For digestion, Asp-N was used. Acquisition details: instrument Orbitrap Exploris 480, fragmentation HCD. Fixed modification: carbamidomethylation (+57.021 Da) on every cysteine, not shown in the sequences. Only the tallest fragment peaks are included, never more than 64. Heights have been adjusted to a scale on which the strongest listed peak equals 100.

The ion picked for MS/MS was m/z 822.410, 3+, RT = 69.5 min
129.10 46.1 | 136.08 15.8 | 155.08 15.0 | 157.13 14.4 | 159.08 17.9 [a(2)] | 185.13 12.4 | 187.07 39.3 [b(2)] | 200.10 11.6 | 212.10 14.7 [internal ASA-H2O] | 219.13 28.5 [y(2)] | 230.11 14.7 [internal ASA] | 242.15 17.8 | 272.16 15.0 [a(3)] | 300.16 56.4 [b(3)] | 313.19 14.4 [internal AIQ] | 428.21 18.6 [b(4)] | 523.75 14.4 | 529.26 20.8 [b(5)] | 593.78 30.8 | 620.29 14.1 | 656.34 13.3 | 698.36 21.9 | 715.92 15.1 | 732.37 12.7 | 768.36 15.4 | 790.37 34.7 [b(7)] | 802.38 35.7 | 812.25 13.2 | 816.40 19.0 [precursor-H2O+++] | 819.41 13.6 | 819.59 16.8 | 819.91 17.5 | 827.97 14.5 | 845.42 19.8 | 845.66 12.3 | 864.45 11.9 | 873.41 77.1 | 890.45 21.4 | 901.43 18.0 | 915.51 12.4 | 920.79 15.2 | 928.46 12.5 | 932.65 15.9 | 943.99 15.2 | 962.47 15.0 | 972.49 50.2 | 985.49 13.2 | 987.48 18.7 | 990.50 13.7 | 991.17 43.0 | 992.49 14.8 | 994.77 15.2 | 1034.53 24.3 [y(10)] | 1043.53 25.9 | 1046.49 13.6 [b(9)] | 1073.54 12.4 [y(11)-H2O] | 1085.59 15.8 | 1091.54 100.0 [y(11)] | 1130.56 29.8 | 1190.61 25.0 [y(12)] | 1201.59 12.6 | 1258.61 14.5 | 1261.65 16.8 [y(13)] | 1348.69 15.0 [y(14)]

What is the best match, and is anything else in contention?
DAIQTNFQQASAVGSSSRAQQALS
Conf.: 90%

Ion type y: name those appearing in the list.
y2, y10, y11, y12, y13 and y14.

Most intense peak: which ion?
mz=1091.54; ion=y(11); description=the last 11 residues (GSSSRAQQALS), charge 1+